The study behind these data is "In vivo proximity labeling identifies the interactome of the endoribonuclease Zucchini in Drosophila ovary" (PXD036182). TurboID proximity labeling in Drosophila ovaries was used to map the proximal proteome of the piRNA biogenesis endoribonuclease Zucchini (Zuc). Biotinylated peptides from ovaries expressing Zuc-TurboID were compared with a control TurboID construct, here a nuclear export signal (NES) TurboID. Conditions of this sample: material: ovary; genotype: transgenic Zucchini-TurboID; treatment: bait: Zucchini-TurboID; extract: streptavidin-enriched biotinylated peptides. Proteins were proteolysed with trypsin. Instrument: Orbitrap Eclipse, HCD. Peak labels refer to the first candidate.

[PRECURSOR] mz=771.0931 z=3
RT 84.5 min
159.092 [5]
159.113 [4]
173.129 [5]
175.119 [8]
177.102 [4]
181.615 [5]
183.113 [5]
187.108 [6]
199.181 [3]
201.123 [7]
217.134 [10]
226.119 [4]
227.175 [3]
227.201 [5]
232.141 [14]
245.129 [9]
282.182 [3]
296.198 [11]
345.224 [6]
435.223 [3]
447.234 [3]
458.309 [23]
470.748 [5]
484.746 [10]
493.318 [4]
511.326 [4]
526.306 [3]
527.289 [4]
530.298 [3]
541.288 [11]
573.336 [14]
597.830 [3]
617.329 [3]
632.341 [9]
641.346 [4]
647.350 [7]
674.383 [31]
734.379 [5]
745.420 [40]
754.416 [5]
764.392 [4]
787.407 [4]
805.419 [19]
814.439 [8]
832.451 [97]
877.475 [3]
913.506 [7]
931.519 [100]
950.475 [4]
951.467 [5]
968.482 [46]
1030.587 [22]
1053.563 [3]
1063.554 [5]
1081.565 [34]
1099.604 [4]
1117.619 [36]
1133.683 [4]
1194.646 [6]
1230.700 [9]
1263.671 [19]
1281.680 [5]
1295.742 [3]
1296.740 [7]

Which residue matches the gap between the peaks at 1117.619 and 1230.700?
That is a gap of 113.081, so it matches leucine or isoleucine (L/I) (residue mass 113.084).

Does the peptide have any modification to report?
None.

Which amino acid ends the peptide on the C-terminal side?
Arginine (R).

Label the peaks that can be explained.
175.119 (y1 +R); 232.141 (y2 +G); 345.224 (y3 +I); 458.309 (y4 +L); 573.336 (y5 +D); 674.383 (y6 +T); 745.420 (y7 +A); 832.451 (y8 +S); 931.519 (y9 +V); 1030.587 (y10 +V); 1117.619 (y11 +S); 1230.700 (y12 +L); 447.234 (b4); 647.350 (b6 +SL); 734.379 (b7 +S); 805.419 (b8 +A); 968.482 (b9 +Y); 484.746 (b9^2); 1081.565 (b10 +L); 541.288 (b10^2); 1194.646 (b11 +L); 597.830 (b11^2); 1281.680 (b12 +S); 641.346 (b12^2); 814.439 (y8-H2O); 913.506 (y9-H2O); 1099.604 (y11-H2O); 787.407 (b8-H2O); 950.475 (b9-H2O); 1063.554 (b10-H2O); 1263.671 (b12-H2O); 632.341 (b12-H2O^2); 177.102 (a2); 159.113 (internal-SV-CO); 173.129 (internal-SL-CO); 183.113 (internal-SL-H2O); 187.108 (internal-SV); 199.181 (internal-LL-CO); 201.123 (internal-SL); 227.175 (internal-LL); 435.223 (internal-LSAY)

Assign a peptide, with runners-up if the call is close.
GFNKSLSAYLLSVVSATDLIGR (99%)

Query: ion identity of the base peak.
The peak at m/z 931.519 is the ion y9, which here means the last 9 residues (VSATDLIGR), charge 1+.

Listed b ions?
b4, b6, b7, b8, b9, b10, b11 and b12.

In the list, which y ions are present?
y1, y2, y3, y4, y5, y6, y7, y8, y9, y10, y11 and y12.